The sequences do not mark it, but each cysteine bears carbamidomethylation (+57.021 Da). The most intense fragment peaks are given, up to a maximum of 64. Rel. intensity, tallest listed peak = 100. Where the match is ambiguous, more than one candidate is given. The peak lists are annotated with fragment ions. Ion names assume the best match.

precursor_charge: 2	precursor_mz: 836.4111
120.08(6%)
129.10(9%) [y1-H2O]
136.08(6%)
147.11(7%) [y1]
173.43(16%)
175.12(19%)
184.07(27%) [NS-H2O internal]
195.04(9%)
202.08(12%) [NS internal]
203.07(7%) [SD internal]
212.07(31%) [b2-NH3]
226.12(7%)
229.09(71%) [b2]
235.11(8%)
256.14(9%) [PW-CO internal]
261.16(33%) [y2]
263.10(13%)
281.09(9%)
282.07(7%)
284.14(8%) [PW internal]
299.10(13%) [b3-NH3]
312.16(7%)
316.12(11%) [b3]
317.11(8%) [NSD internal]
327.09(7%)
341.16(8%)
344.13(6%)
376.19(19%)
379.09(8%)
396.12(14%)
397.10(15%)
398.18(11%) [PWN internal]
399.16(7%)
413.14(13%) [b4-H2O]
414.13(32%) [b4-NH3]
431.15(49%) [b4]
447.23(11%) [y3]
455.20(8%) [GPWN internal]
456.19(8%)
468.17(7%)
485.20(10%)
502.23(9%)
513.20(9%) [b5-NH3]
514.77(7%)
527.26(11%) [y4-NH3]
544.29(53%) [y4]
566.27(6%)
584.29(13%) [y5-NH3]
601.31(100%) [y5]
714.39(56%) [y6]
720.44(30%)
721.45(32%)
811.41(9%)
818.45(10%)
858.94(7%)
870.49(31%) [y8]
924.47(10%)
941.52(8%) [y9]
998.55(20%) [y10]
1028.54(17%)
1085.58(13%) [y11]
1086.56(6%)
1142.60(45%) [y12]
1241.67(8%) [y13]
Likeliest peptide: NNSDVGSGAGVLGPWNK (confident)
Theoretical neutral mass: 1670.8012 Da
Mass error: +3.8 ppm
Matched intensity: 67%
Observed mass: 1670.808 Da

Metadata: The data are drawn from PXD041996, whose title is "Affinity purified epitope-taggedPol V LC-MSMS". The biological source of the sample is Arabidopsis thaliana. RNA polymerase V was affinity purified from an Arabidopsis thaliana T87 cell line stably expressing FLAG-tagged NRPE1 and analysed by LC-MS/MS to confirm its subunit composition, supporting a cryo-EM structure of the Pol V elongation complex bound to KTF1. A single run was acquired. Sample details: strain: T87 cell line; material: cultured cells; genotype: stably expressing 3xFLAG-10xHis-NRPE1 and GFP; extract: anti-FLAG affinity purified Pol V complex; medium: JPL3 medium. Proteins were digested with trypsin. MS/MS on Q Exactive, fragmentation by HCD.